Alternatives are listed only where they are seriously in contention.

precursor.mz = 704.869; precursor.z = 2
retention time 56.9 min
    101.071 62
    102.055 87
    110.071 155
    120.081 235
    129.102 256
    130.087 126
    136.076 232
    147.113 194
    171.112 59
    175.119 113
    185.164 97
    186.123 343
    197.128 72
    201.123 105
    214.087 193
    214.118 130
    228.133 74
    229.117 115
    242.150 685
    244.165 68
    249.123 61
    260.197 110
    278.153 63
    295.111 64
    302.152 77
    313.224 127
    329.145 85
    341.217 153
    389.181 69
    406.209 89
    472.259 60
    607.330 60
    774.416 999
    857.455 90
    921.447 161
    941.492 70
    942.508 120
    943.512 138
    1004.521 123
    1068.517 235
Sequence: AGLVFM[Oxidation]PGTIQMK - 0.99
Elemental formula: C63H105N15O17S2
Monoisotopic mass: 1407.7254 Da
Bond coverage: 7 of 12
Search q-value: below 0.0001
Order not shown by the fragments: A1-L3, P7-I10
Assignments: a2 = 101.071, imm(F) = 120.081, y1-H2O = 129.102, y1-NH3 = 130.087, y1 = 147.113, int. GL = 171.112, b3 = 242.150, y2 = 278.153, int. FM[Oxidation] = 295.111, a4 = 313.224, b4 = 341.217, y3-NH3 = 389.181, y3 = 406.209, y7 = 774.416, y8-CH4SO = 857.455, y8 = 921.447, y9-CH4SO = 1004.521, y9 = 1068.517

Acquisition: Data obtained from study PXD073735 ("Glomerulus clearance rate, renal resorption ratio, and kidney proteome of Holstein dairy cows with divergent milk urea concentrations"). Organism(s): Bos taurus. Sample conditions: strain: German Holstein; material: kidney cortex and medulla; medium: total mixed ration, 15% crude protein. The enzyme used for digestion was trypsin. These spectra were measured on Q Exactive HF.